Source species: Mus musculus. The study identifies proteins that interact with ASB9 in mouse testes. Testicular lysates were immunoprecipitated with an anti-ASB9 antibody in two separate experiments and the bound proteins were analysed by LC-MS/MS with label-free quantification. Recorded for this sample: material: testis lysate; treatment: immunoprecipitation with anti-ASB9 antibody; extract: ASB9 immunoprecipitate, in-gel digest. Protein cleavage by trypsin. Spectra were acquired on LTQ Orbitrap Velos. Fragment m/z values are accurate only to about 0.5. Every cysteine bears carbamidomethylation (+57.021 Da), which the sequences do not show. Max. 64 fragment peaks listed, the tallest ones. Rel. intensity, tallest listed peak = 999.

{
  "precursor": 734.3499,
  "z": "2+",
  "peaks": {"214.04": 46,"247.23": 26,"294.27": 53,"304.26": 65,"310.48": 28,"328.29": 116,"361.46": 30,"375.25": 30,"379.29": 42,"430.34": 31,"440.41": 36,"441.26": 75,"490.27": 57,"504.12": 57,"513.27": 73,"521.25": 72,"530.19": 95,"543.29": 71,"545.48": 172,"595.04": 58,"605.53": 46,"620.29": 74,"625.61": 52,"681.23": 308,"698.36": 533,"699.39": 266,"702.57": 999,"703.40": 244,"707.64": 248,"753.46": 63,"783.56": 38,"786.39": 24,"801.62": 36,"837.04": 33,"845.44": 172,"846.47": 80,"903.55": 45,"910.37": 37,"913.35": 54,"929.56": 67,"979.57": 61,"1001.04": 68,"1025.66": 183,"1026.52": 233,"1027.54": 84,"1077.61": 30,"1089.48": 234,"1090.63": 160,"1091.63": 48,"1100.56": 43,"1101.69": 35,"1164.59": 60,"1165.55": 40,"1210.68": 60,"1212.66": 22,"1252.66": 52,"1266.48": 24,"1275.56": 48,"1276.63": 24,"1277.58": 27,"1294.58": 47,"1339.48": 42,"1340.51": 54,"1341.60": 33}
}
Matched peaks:
| m/z | ion |
|---|---|
| 304.26 | y2 |
| 379.29 | b3 |
| 513.27 | y4-NH3 |
| 530.19 | y4 |
| 545.48 | y9++ |
| 698.36 | y6 |
| 699.39 | y6 M+1 |
| 845.44 | y7 |
| 846.47 | y7 M+1 |
| 1089.48 | y9 |
| 1090.63 | y9 M+1 |
| 1164.59 | b10 |
| 1165.55 | b10 M+1 |
| 1252.66 | y10 |
| 1275.56 | b11-H2O |
Proposed sequence: KSYPM[Oxidation]FPAPEER
Reliability: confident, 99%
Modifications: oxidation on M5; From protein: Cleavage and polyadenylation specificity factor subunit 2 (Cpsf2, O35218); Taxon: Mus musculus